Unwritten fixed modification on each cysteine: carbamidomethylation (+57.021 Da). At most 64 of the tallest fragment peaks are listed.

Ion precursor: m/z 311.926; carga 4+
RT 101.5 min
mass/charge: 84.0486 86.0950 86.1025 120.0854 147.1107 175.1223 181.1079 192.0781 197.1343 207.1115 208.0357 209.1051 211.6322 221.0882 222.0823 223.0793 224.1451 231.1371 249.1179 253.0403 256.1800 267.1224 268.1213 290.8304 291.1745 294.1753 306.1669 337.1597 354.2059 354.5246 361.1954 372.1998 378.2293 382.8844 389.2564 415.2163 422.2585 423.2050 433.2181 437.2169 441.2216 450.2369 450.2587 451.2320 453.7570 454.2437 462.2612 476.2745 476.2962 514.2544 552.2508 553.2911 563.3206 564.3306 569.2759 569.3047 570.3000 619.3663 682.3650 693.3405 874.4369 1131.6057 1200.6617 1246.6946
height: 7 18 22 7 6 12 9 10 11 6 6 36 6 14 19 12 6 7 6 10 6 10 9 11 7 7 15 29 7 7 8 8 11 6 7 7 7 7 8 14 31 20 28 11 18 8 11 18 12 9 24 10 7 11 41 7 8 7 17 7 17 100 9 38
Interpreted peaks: 86.0950 [L/I immonium] | 175.1223 [y1] | 423.2050 [y3-H2O] | 433.2181 [b4-NH3] | 441.2216 [y3] | 462.2612 [y7 2+] | 552.2508 [y4-NH3] | 563.3206 [b5] | 569.2759 [y4] | 682.3650 [y5] | 1131.6057 [y9]
Peptide call: IAHQLLQEHR, confident
PTMs: none | Calculated mass: 1243.6786 Da | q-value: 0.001 | Source protein: Dephospho-CoA kinase (coaE, O25502) | Species: Helicobacter pylori | Measured neutral mass: 1243.675 Da

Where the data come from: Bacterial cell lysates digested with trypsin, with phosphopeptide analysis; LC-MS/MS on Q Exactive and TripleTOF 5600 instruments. Recorded for this sample: organism: Helicobacter pylori. The protease here was trypsin.